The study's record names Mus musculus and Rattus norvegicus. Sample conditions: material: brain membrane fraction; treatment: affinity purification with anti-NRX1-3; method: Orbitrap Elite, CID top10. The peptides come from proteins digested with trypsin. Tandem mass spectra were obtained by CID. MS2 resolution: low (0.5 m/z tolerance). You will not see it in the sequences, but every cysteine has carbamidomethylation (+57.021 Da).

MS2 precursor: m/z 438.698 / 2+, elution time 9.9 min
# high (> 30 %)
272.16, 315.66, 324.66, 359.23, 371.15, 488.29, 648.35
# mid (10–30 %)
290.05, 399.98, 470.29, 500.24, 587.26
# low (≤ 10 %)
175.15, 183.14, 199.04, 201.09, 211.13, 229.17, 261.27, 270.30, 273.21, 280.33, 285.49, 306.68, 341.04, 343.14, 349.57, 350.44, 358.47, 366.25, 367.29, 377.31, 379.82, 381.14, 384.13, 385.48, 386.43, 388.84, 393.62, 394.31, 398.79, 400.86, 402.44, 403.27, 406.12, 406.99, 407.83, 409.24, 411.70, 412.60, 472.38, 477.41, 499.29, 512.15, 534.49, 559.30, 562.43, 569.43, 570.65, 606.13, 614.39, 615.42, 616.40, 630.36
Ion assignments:
175.15: y1 +R
272.16: y2 +P
359.23: y3 +S
488.29: y4 +E
648.35: y5 +C
324.66: y5++
229.17: b2 +EV
470.29: y4-H2O
211.13: b2-H2O
371.15: b3-H2O
500.24: b4-H2O
587.26: b5-H2O
201.09: a2
Candidate sequences: {"EVCESPR": "confident, 98%"}
Modified residues: only the fixed ones
Calculated mass: 875.3807 Da
Share of listed intensity explained: 63%
Cleavages seen: 5 of 6
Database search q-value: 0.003
Observed mass: 875.381 Da
Stretches of unproven order: E1-V2